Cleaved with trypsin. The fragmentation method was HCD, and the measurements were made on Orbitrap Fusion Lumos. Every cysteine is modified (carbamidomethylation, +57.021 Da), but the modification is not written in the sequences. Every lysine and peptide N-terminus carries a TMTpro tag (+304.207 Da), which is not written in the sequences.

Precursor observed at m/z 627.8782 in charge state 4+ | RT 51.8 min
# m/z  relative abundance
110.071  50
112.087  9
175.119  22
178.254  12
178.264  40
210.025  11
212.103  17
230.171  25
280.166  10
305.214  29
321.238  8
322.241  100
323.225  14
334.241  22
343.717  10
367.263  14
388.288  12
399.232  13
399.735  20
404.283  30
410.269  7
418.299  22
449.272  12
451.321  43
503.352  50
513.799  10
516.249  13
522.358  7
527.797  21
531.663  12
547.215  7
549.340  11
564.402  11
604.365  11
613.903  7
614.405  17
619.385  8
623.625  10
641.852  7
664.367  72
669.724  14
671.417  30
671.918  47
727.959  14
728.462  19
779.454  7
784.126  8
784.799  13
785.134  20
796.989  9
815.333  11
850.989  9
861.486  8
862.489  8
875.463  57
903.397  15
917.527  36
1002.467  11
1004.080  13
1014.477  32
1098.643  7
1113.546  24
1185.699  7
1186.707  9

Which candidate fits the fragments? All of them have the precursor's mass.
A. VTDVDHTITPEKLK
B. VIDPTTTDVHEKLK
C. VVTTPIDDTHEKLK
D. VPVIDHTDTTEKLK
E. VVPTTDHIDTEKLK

E fits best. b and y ions matched to peaks: 3 for A, 3 for B, 4 for C, 5 for D and 10 for E.

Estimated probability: 99%
Fragment assignments: 110.07 -> immonium H; 305.21 -> cleaved tag; 404.28 -> b1; 451.32 -> y1; 503.35 -> b2; 527.80 -> b7++; 564.40 -> y2; 613.90 -> y5++; 623.63 -> parent-NH3++++; 641.85 -> b9++; 671.42 -> y6++; 671.92 -> y6++ 13C; 727.96 -> y7++; 728.46 -> y7++ 13C; 917.53 -> b6